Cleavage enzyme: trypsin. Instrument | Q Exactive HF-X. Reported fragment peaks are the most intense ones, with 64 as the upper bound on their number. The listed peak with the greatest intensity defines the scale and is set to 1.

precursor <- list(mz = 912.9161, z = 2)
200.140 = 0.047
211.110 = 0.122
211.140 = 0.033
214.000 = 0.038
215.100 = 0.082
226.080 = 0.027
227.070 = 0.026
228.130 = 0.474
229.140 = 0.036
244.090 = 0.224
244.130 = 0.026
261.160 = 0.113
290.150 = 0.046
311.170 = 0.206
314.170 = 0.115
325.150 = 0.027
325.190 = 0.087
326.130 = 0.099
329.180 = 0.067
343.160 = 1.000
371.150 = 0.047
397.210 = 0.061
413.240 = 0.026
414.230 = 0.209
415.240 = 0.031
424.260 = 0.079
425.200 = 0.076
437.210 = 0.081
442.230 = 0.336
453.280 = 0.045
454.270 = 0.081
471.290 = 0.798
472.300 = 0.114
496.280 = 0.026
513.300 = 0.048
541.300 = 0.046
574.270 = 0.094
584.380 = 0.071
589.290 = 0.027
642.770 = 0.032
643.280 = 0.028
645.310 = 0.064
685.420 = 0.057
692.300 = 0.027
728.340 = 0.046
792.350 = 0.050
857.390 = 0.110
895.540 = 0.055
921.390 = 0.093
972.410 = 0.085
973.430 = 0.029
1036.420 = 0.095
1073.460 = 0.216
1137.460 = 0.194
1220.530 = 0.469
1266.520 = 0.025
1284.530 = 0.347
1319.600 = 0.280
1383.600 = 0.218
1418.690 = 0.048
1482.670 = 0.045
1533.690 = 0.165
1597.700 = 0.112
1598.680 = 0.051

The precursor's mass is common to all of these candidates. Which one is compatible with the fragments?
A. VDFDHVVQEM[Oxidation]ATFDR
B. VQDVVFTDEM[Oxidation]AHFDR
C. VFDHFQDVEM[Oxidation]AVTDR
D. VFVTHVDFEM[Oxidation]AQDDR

It's B: VQDVVFTDEM[Oxidation]AHFDR.

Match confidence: 0.99
Interpreted peaks:
ion	m/z
a_2	200.14
b_2-NH3	211.11
b_2	228.13
y_2	290.15
int(DVV)	314.17
b_3-H2O	325.15
b_3-NH3	326.13
b_3	343.16
b_4-NH3	425.20
y_3	437.21
b_4	442.23
a_5	513.30
b_5	541.30
y_4	574.27
y_10++	642.77
y_5	645.31
y_11++	692.30
y_6	792.35
y_7-CH4SO	857.39
y_7	921.39
y_8	1036.42
y_9-CH4SO	1073.46
y_9	1137.46
y_10-CH4SO	1220.53
y_10-H2O	1266.52
y_10	1284.53
y_11-CH4SO	1319.60
y_11	1383.60
y_12	1482.67
y_13-CH4SO	1533.69
y_13	1597.70